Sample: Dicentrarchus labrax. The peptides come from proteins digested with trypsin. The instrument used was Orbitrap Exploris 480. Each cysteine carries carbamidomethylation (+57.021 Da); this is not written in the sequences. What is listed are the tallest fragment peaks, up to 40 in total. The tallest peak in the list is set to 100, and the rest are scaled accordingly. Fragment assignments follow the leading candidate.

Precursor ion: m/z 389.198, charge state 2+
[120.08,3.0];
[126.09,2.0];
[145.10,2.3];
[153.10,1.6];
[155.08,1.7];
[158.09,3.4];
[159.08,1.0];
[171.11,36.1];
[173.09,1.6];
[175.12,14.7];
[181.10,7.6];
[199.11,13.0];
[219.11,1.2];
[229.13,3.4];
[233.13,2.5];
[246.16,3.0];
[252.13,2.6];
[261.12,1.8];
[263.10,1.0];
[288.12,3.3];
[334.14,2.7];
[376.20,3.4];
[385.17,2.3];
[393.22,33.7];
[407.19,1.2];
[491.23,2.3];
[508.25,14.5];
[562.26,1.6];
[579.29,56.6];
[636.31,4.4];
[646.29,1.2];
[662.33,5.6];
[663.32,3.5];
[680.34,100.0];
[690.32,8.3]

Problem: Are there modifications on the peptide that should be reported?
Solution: The answer is no.

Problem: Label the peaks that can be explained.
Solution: 175.12 (y1 +R), 246.16 (y2 +A), 393.22 (y3 +F), 508.25 (y4 +D), 579.29 (y5 +A), 680.34 (y6 +T), 199.11 (b2 +PT), 385.17 (b4 +AD), 158.09 (y1-NH3), 229.13 (y2-NH3), 376.20 (y3-NH3), 491.23 (y4-NH3), 562.26 (y5-NH3), 662.33 (y6-H2O), 181.10 (b2-H2O), 252.13 (b3-H2O), 171.11 (a2), 145.10 (internal TA-CO), 155.08 (internal TA-H2O), 173.09 (internal TA), 219.11 (internal FA), 263.10 (internal DF), 288.12 (internal TAD), 334.14 (internal ADF), 120.08 (immonium F)

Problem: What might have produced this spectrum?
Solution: PTADFAR
Conf.: 0.99
Could also be: none found

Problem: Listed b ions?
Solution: b2 and b4.

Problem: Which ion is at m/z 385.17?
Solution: m/z 385.17 is b4: the first 4 residues (PTAD), charge 1+.

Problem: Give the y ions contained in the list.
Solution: y1, y2, y3, y4, y5 and y6.

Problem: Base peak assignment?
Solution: The signal at m/z 680.34 is annotated y6: the last 6 residues (TADFAR), charge 1+.